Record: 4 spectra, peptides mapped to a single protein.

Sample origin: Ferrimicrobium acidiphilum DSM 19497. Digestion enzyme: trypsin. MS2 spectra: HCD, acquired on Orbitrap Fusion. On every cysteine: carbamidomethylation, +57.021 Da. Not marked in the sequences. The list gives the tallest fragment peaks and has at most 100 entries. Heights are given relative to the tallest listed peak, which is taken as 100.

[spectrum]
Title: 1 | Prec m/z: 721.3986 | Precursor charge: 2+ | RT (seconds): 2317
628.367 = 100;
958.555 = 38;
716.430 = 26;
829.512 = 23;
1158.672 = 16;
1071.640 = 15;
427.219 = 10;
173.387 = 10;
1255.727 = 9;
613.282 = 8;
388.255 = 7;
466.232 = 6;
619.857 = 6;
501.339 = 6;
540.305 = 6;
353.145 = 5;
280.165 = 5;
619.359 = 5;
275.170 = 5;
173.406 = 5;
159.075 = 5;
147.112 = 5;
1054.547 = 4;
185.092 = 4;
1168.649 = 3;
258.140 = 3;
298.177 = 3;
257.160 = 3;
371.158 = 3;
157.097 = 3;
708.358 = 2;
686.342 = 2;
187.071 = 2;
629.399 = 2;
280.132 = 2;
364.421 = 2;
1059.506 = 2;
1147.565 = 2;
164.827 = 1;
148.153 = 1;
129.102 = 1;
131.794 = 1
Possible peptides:
* DAPSLEISQLLQK, probability 99%
Identified fragments: y1+ at 147.112, y2+ at 275.170, y3+ at 388.255, y4+ at 501.339, y5+ at 629.399, y6+ at 716.430, y7+ at 829.512, y8+ at 958.555, y9+ at 1071.640, y10+ at 1158.672, y11+ at 1255.727, y11++ at 628.367, b2+ at 187.071, b4+ at 371.158, b6+ at 613.282, b10+ at 1054.547, y1-H2O+ at 129.102, y2-H2O+ at 257.160, y11-H2O++ at 619.359, y11-NH3++ at 619.857, b4-H2O+ at 353.145, b5-H2O+ at 466.232, b7-H2O+ at 708.358, a2+ at 159.075, internal-PS-CO at 157.097, internal-PS at 185.092, internal-PSL-H2O at 280.165, internal-PSL at 298.177, internal-PSLE at 427.219, internal-PSLEI at 540.305

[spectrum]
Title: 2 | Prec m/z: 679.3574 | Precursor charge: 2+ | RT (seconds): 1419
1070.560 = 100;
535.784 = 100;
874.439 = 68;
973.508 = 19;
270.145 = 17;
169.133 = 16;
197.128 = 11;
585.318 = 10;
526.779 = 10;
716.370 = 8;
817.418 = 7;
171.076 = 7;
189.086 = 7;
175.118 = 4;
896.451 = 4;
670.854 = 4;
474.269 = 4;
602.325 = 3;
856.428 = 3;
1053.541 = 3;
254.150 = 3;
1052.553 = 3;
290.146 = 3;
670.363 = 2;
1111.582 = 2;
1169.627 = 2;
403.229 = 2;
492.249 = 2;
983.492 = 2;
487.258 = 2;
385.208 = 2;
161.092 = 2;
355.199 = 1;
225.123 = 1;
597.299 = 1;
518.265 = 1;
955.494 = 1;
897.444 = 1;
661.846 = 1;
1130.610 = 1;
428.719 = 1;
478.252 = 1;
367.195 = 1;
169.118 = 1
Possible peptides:
* STVPVGTNQAIDR, probability 99%
Identified fragments: y1+ at 175.118, y2+ at 290.146, y3+ at 403.229, y4+ at 474.269, y5+ at 602.325, y6+ at 716.370, y7+ at 817.418, y8+ at 874.439, y9+ at 973.508, y9++ at 487.258, y10+ at 1070.560, y10++ at 535.784, y11+ at 1169.627, y11++ at 585.318, b2+ at 189.086, b4+ at 385.208, b10+ at 955.494, y8-H2O+ at 856.428, y8-H2O++ at 428.719, y9-H2O++ at 478.252, y10-H2O+ at 1052.553, y10-NH3+ at 1053.541, y10-H2O++ at 526.779, b2-H2O+ at 171.076, b3-H2O+ at 270.145, b4-H2O+ at 367.195, a2+ at 161.092, internal-VP-CO at 169.133, internal-VP at 197.128, internal-PVG at 254.150, internal-PVGT at 355.199, internal-PVGTNQ at 597.299

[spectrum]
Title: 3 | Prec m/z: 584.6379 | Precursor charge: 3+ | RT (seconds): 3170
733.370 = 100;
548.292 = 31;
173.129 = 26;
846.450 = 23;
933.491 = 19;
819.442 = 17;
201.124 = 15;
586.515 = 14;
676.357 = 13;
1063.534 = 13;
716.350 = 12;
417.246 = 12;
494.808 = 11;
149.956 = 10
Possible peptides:
* SLYQVVESLGQMLER, probability 99%
Identified fragments: y3+ at 417.246, y4+ at 548.292, y5+ at 676.357, y6+ at 733.370, y7+ at 846.450, y8+ at 933.491, b2+ at 201.124, b7+ at 819.442, y6-NH3+ at 716.350, a2+ at 173.129

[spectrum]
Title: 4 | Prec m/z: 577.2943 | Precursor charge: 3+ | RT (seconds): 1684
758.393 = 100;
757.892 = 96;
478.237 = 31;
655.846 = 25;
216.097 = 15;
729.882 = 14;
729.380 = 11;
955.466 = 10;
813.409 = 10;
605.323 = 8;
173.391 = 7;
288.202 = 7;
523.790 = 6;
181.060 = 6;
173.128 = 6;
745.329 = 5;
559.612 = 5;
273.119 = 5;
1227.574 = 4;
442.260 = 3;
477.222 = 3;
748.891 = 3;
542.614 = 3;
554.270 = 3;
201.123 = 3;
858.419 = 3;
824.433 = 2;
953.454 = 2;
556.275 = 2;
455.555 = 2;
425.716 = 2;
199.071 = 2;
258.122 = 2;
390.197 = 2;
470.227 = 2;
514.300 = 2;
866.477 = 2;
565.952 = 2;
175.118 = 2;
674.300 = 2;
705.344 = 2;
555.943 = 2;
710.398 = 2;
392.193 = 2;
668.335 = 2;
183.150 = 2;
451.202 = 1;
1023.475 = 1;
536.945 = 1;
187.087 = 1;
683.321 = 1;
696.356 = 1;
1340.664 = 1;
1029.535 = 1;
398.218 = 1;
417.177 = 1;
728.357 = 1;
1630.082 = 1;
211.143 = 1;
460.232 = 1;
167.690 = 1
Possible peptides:
* SQGFTYYGVGRPEIR, probability 99%
Identified fragments: y1+ at 175.118, y2+ at 288.202, y4+ at 514.300, y8++ at 442.260, y9++ at 523.790, y10++ at 605.323, y11++ at 655.846, y12++ at 729.380, y13++ at 757.892, b2+ at 216.097, b3+ at 273.119, y6-NH3+ at 710.398, y8-NH3+ at 866.477, y9-NH3+ at 1029.535, y13-H2O++ at 748.891, y14-NH3++ at 813.409, b2-NH3+ at 199.071, y12++ M+1 at 729.882, y13++ M+1 at 758.393

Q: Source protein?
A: UDP-glucose 6-dehydrogenase (tuaD, A0A0D8FUI7).

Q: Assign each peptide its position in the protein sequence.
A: SLYQVVESLGQMLER (98-112), STVPVGTNQAIDR (120-132), DAPSLEISQLLQK (334-346), SQGFTYYGVGRPEIR (428-442).

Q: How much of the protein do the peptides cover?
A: A total of 56 of 448 residues (12%).